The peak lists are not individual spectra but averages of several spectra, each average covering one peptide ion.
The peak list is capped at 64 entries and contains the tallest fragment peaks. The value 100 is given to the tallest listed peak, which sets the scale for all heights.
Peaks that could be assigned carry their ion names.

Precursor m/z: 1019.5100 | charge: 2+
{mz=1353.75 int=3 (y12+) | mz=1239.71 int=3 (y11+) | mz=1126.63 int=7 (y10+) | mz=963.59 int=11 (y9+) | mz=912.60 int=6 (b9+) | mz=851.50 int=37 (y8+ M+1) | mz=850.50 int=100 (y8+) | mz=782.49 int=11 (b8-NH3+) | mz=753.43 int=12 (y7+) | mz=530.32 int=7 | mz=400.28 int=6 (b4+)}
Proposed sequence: DGVQLTANLYLPPGYDSSK
Match confidence: 90%
Matched intensity: 97%; Backbone bonds with an ion: 7 of 18; Order not fixed by the main ion series: D1-Q4, L5-A7, P13-K19

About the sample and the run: Source organism: Zea mays. Peptides were fragmented with HCD. Low-resolution MS/MS; allow 0.5 m/z on fragment masses.